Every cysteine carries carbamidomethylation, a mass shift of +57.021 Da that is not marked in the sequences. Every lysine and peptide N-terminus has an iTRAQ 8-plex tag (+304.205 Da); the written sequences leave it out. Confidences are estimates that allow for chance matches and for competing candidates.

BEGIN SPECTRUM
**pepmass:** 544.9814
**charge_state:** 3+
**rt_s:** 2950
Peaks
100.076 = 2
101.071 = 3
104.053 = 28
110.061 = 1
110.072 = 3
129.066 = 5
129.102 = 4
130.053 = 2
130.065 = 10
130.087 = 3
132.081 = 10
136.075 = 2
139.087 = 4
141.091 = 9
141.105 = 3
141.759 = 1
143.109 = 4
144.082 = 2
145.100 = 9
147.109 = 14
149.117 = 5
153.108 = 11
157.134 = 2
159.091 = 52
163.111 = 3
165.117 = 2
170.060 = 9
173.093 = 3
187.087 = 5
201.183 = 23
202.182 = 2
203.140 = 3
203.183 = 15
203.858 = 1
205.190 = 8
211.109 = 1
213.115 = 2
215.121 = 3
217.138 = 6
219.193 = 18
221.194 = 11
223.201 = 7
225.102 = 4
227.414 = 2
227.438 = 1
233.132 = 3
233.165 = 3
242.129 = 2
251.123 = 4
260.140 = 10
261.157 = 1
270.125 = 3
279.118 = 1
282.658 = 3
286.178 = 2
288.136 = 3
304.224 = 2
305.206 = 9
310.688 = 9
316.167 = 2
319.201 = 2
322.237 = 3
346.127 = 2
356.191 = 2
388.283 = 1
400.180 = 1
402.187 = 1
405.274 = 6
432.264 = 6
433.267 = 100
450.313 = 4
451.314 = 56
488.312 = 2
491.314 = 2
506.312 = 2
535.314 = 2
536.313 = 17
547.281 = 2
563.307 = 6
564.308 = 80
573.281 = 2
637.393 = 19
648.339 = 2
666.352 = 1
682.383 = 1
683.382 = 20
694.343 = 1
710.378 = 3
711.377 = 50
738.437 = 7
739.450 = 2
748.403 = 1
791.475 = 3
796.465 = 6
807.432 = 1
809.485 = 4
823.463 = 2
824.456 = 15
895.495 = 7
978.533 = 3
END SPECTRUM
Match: QMFLATWK (prob. 99%)
Modifications: only the fixed ones | Calculated mass: 1631.9319 Da | Precursor error: -5.8 ppm | Matched intensity: 60% | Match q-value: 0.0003 | Order taken from the database: none
Peak identities: 101.071: imm Q, 104.053: imm M, 159.091: imm W, 233.165: internal-FL-CO, 261.157: internal-FL, 310.688: y2-NH3 2+, 319.201: y2 2+, 405.274: a1, 433.267: b1, 451.314: y1, 535.314: y6 2+, 536.313: a2, 547.281: b2-NH3, 564.308: b2, 637.393: y2, 683.382: a3, 694.343: b3-NH3, 711.377: b3, 738.437: y3, 791.475: y4-H2O, 796.465: a4, 807.432: b4-NH3, 809.485: y4, 824.456: b4, 895.495: b5, 978.533: b6-H2O

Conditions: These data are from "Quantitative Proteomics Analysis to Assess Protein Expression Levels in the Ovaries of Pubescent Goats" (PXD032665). This sample is of Capra hircus origin. The sample: strain: Anhui white goat; material: ovary; itraq mix: prepubertal and pubertal ovaries. Protein cleavage by trypsin. The mass spectrometer used for acquisition was Q Exactive HF.